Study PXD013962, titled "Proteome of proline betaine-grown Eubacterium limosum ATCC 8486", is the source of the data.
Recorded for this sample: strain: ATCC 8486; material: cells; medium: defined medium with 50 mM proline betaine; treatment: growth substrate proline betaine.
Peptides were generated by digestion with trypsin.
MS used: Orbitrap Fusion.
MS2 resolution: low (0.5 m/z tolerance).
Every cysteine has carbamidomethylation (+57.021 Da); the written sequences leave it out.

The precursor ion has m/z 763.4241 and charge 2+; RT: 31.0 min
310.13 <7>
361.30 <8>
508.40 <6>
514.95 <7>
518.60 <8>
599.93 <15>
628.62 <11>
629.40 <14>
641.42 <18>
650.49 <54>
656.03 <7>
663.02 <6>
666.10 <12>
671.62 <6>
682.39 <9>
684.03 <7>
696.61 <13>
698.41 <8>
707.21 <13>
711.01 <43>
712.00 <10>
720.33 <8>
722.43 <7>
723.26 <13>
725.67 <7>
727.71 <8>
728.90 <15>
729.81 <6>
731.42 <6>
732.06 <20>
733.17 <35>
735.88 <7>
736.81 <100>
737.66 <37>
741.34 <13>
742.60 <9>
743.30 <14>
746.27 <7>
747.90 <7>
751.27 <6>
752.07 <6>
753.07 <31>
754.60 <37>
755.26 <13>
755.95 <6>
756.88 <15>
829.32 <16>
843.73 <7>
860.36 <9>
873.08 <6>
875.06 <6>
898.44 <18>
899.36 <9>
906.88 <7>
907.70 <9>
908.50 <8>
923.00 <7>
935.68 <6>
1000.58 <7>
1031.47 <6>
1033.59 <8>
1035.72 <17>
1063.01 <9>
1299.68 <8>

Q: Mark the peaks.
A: y_3 361.30, y_4 508.40, y_5 671.62, y_7 898.44, y_8 1035.72, y_8^2 518.60, y_9^2 599.93, y_10 1299.68, y_10^2 650.49, y_11^2 707.21, b_5 628.62, b_6 742.60, b_3-H2O 310.13, b_6-NH3 725.67, b_8-H2O 1000.58, prec-H2O^2 754.60, y_7 isotope 899.36

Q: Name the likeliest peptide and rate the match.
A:
1. LLTYHNLYFTLK (near certain)

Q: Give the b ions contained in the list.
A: b5 and b6.

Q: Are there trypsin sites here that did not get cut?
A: Count: 0.

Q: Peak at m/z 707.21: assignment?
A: The ion y_11^2 accounts for m/z 707.21: the last 11 residues (LTYHNLYFTLK), charge 2+.

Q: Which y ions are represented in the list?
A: y3, y4, y5, y7, y8, y9, y10 and y11.